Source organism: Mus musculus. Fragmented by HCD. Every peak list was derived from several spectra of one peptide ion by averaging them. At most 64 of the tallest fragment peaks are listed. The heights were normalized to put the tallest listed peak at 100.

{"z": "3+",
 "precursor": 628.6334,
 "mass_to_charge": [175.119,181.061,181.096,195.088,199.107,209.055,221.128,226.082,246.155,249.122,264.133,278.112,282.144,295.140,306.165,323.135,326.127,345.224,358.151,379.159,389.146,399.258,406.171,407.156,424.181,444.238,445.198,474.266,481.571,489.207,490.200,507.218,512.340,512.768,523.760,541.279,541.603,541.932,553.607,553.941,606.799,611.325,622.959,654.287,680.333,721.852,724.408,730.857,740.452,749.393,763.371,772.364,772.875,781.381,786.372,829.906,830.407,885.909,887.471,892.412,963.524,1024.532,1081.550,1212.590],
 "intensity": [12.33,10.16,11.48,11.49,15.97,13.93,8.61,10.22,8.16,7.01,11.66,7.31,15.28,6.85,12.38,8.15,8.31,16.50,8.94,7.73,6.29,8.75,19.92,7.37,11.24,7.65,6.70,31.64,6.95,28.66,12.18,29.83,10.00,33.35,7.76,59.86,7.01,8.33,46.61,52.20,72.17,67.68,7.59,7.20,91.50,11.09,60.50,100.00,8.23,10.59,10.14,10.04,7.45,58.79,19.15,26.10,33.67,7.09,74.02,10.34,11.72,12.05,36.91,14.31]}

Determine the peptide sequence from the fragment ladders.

Taking the precursor at m/z 628.6334 with its charge of 3+, we get a neutral mass of 1882.878 Da.

y ladder, starting at 19.018 for water plus a proton, read from the C-terminus:
y1 175.119: +156.101 = R
y2 246.155: +71.036 = A
y3 345.224: +99.069 = V
y4 474.266: +129.042 = E
y5 611.325: +137.059 = H
y6 724.408: +113.083 = L/I
y7 887.471: +163.063 = Y
y8 1024.532: +137.061 = H
y9 1081.550: +57.018 = G
y10 1212.590: +131.040 = M
Going from the last y ion to the whole peptide (MH+): 671.30 = a stretch that the mass alone does not identify

b series, reading in from the N-terminus, initial value a proton (1.007):
b? 226.082: +225.075 = a stretch that the mass alone does not identify
b? 323.135: +97.053 = P
b? 424.181: +101.046 = T

From b 424.181, y 1212.590 and the neutral mass: 248.12 = a mass that would fit F + T

From these steps alone: (225.075 Da)PT(248.12 Da)MGHYLHEVAR. Mass does not tell L from I, so L stands for either.

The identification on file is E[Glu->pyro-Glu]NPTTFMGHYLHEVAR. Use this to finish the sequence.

225.075: E[Glu->pyro-Glu]N, 225.075 by calculation
248.12: TF, 248.116 by calculation
Its calculated mass is 1882.878 Da, and the precursor gives 1882.878.

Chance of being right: 99%
Assigned peaks: 175.119 y1+ | 246.155 y2+ | 345.224 y3+ | 474.266 y4+ | 611.325 y5+ | 306.165 y5++ | 724.408 y6+ | 887.471 y7+ | 444.238 y7++ | 1024.532 y8+ | 512.768 y8++ | 1081.550 y9+ | 541.279 y9++ | 1212.590 y10+ | 606.799 y10++ | 680.333 y11++ | 730.857 y12++ | 781.381 y13++ | 829.906 y14++ | 553.607 y14+++ | 226.082 b2+ | 323.135 b3+ | 424.181 b4+ | 721.852 y12-H2O++ | 209.055 b2-NH3+ | 406.171 b4-H2O+ | 407.156 b4-NH3+ | 507.218 b5-H2O+ | 654.287 b6-H2O+ | 295.140 a3+ | 622.959 prec-NH3+++ | 181.096 int. PT-H2O | 195.088 int. GH | 199.107 int. PT | 221.128 int. TF-CO | 249.122 int. TF | 326.127 int. MGH | 358.151 int. GHY | 553.941 y14+++ isotope | 830.407 y14++ isotope